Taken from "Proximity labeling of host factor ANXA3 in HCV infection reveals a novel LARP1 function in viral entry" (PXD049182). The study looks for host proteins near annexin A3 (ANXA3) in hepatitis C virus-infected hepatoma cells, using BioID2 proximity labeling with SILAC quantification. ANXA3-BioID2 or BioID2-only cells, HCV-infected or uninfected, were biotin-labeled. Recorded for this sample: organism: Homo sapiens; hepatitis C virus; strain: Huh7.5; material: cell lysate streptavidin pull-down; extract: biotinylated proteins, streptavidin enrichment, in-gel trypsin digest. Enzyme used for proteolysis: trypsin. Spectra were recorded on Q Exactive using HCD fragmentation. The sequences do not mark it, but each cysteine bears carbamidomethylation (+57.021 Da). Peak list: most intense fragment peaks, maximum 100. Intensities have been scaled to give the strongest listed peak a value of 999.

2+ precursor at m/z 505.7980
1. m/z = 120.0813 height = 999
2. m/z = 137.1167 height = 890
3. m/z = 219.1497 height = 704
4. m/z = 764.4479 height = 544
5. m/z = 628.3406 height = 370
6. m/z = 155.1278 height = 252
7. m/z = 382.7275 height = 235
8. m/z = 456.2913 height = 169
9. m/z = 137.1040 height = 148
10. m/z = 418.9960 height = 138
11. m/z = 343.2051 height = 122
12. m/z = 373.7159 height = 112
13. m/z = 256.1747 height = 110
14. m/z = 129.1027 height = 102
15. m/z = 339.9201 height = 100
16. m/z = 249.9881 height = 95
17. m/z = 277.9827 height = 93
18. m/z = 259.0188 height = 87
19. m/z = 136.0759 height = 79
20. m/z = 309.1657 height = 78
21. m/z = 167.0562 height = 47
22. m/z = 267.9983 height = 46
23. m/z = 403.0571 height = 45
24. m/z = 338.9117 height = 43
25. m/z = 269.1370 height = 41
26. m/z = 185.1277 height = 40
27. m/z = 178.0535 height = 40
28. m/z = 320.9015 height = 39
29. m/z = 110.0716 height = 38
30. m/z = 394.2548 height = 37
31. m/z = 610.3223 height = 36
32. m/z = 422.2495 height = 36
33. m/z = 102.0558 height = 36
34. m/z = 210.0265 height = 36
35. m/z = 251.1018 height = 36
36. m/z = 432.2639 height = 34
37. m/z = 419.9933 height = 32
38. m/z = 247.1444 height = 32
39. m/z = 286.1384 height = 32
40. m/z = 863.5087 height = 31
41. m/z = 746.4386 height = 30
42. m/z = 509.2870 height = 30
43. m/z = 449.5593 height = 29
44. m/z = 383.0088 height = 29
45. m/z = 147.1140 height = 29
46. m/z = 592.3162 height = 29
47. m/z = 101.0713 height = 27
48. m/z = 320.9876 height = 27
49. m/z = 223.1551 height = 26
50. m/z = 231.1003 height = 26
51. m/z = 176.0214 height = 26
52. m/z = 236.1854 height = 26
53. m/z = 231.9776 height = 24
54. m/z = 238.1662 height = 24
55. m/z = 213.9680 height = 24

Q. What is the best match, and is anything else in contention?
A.
1. FVK(+8)GDISTK(+8) [0.99]

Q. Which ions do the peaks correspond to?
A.
Imm-F: 120.08
y1-18: 137.12
y1: 155.13
a2: 219.15
int. VK(+8): 236.19
y2-18: 238.17
b2: 247.14
y2: 256.17
int. GDI: 286.14
int. K(+8)GD: 309.17
y3: 343.21
y7(2+): 382.73
int. K(+8)GDI: 422.25
y8(2+): 432.26
y4: 456.29
y6-18: 610.32
y6: 628.34
y7-18: 746.44
y7: 764.45
y8: 863.51